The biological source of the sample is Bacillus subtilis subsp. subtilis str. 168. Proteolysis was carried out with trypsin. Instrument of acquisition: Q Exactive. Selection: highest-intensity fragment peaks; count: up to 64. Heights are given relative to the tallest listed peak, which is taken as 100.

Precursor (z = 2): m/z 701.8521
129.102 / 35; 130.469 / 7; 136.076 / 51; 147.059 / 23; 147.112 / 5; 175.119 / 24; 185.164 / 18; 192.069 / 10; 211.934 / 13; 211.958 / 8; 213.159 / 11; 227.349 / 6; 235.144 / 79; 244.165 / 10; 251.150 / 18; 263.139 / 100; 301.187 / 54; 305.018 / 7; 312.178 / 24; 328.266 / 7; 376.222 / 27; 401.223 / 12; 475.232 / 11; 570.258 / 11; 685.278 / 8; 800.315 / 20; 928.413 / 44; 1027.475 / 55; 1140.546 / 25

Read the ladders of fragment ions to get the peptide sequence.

The neutral mass is 1401.690 Da for the 2+ precursor at m/z 701.8521.

y ions read from the C-terminal end; the starting point is water plus a proton (19.018):
y1 175.119: +156.101 = R
y2 312.178: +137.059 = H
y4 570.258: +258.080 = a mass that would fit E + E
y5 685.278: +115.020 = D
y6 800.315: +115.037 = D
y7 928.413: +128.098 = K
y8 1027.475: +99.062 = V
y9 1140.546: +113.071 = L/I
Subtract the last y ion from the whole peptide (MH+): 262.15 = a mass that would fit V + Y

b ladder, read from the N-terminal end, beginning with a proton (1.007):
b2 263.139: +262.132 = a mass that would fit V + Y
b3 376.222: +113.083 = L/I

These singly charged ions give only part of the sequence: [gap 262.132]LVKDD[gap 258.080]HR. I and L are not distinguished.

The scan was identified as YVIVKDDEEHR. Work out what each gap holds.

262.132: YV, 262.132 by calculation
258.080: EE, 258.085 by calculation
The whole peptide comes to 1401.689 Da, against 1401.690 measured.

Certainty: 0.99
Fragment assignments: 263.14 b(2), 235.14 a(2), 1027.48 y(8), 136.08 Imm-Y, 928.41 y(7), 376.22 b(3), 1140.55 y(9), 175.12 y(1), 312.18 y(2), 800.32 y(6), 185.16 VI-CO internal, 213.16 VI internal, 570.26 y(4), 685.28 y(5)